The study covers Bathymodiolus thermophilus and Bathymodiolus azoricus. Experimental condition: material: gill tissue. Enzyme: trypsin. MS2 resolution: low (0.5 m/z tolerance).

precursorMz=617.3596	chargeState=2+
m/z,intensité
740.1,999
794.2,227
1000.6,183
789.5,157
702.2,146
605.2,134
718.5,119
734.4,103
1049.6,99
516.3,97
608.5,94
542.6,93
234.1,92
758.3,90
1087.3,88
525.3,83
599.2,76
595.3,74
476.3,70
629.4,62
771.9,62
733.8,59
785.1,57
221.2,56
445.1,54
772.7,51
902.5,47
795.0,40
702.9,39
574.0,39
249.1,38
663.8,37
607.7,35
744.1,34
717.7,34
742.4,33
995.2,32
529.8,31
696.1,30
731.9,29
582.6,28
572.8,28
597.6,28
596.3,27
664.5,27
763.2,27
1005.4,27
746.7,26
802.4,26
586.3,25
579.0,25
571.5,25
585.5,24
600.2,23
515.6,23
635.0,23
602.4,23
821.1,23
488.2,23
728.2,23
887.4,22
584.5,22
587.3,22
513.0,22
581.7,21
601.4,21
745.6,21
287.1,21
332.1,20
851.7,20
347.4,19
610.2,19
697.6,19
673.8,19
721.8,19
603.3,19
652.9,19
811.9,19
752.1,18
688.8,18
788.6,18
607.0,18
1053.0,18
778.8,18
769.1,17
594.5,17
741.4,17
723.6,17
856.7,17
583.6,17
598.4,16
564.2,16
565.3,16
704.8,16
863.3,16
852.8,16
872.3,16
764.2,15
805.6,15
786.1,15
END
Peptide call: AIFIALEELSK
Estimated confidence: 0.99
Theoretical neutral mass: 1232.7016 Da
Bonds covered: 8 of 10
Measured neutral mass: 1232.705 Da
Stretches of unproven order: A1-I2, S10-K11
Ions assigned:
234.1 → y2
476.3 → y4
605.2 → y5
718.5 → y6
789.5 → y7
902.5 → y8
1049.6 → y9
525.3 → y9 2+
516.3 → b5
629.4 → b6
758.3 → b7
887.4 → b8
1000.6 → b9
608.5 → precursor-H2O 2+